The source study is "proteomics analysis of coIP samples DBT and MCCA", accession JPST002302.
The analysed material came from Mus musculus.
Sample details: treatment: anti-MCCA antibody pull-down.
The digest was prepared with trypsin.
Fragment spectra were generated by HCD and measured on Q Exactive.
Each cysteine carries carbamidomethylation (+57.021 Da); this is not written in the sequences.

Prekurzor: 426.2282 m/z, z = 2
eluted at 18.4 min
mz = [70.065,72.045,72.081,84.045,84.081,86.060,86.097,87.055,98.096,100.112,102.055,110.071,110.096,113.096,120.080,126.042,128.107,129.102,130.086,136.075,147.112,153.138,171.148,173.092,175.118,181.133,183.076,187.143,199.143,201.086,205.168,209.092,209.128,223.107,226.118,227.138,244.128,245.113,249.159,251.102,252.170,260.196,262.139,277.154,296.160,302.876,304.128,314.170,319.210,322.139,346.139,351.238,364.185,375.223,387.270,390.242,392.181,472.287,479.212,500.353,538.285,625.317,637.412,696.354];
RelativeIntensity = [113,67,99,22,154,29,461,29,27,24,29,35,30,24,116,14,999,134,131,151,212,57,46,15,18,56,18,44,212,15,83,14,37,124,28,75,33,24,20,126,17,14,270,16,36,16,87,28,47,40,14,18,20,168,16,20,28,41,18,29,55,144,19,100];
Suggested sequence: LP[+15.9949]SYLDK
Confidence: leaning, 75%
Assignments: 70.065 [P immonium]; 84.081 [K-NH3 immonium]; 86.097 [L/I immonium]; 129.102 [y1-H2O]; 130.086 [y1-NH3]; 136.075 [Y immonium]; 147.112 [y1]; 173.092 [P[+15.9949]S-CO internal]; 183.076 [P[+15.9949]S-H2O internal]; 199.143 [a2]; 201.086 [P[+15.9949]S internal]; 209.128 [b2-H2O]; 223.107 [SY-CO internal]; 227.138 [b2]; 244.128 [y2-H2O]; 245.113 [y2-NH3]; 249.159 [YL-CO internal]; 251.102 [SY internal]; 262.139 [y2]; 277.154 [YL internal]; 296.160 [b3-H2O]; 314.170 [b3]; 364.185 [SYL internal]; 375.223 [y3]; 392.181 [YLD internal]; 479.212 [SYLD internal]; 538.285 [y4]; 625.317 [y5]